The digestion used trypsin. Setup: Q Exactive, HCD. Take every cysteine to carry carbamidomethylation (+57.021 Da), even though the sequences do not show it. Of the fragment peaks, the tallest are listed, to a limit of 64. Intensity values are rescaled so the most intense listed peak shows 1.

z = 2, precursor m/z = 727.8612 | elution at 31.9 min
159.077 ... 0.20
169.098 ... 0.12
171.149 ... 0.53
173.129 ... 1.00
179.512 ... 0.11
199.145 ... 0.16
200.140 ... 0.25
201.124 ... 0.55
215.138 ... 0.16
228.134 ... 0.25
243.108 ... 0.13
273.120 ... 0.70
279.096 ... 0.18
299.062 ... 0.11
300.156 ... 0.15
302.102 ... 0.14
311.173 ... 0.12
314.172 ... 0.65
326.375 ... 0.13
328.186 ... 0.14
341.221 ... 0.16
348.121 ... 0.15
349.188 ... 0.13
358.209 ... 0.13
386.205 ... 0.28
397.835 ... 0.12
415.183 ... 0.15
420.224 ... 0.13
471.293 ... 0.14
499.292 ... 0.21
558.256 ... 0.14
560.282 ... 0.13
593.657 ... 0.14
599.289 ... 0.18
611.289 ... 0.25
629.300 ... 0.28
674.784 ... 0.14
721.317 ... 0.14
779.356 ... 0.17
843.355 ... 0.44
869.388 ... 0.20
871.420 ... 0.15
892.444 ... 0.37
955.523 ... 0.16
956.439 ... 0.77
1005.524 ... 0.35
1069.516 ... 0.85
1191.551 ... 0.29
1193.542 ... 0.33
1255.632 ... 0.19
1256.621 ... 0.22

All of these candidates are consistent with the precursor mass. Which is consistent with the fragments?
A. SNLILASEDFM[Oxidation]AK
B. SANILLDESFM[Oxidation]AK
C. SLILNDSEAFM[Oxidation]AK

Best fit: B

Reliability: 0.99
Matched peaks: 159.077 [b2], 200.140 [y2-18], 201.124 [y2-17], 273.120 [b3], 341.221 [int NIL], 358.209 [a4], 386.205 [b4], 471.293 [a5], 499.292 [b5], 599.289 [y5], 779.356 [y7-64], 843.355 [y7], 892.444 [y8-64], 956.439 [y8], 1005.524 [y9-64], 1069.516 [y9]